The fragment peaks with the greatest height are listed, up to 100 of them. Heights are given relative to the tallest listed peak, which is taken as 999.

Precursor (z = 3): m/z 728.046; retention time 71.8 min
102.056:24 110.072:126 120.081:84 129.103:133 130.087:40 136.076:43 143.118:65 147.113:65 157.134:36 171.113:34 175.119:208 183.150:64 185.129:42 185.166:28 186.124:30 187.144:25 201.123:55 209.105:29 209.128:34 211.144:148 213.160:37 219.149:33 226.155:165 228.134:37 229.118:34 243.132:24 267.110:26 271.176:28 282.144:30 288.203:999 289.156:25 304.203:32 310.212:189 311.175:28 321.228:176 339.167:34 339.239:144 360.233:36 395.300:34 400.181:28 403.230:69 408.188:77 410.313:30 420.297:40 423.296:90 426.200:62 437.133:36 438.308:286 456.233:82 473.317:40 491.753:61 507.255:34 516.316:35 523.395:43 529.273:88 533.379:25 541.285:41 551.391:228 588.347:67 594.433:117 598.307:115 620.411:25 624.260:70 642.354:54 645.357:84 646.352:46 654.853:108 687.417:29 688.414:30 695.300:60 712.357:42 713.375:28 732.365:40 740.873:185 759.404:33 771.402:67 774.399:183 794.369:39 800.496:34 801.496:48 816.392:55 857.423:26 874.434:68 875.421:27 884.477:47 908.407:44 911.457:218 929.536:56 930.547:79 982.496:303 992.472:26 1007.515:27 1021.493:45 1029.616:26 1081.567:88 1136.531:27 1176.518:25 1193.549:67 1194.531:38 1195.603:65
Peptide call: KPLVLC(triox)GDLNVAHEEIDLR (0.90)
Theoretical neutral mass: 2181.1100 Da; Matched intensity: 68%; Bonds covered: 17 of 18; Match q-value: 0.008; Precursor neutral mass: 2181.116 Da; Order taken from the database: K1-P2
Peak labels: imm E 102.056; imm H 110.072; internal VA-CO 143.118; internal VA 171.113; y1 175.119; internal LV-CO 185.166; internal DL-CO 201.123; internal AH 209.105; b2-NH3 209.128; b4-NH3 2+ 211.144; internal LV 213.160; b2 226.155; internal LN 228.134; internal DL 229.118; internal EI 243.132; internal HE 267.110; y2-NH3 271.176; y2 288.203; internal PLV 310.212; b3-H2O 321.228; b3 339.239; internal GDLN 400.181; y3 403.230; a4 410.313; b4-H2O 420.297; internal PLVL 423.296; internal LC(triox)GD 437.133; b4 438.308; y7 2+ 456.233; y8 2+ 491.753; y4 516.316; a5 523.395; b5-H2O 533.379; y9 2+ 541.285; b5 551.391; y10 2+ 598.307; y5 645.357; y11 2+ 654.853; y12 2+ 712.357; y13-NH3 2+ 732.365; y13 2+ 740.873; b7 759.404; y6 774.399; b8 874.434; y7 911.457; y8 982.496; y9 1081.567; y10 1195.603

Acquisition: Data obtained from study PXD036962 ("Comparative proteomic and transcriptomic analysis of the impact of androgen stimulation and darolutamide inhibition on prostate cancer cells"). The sample was prepared from Homo sapiens. The sample: strain: VCaP; material: prostate cancer cell line. Digestion enzyme: trypsin. Instrument = Q Exactive Plus; fragmentation = HCD.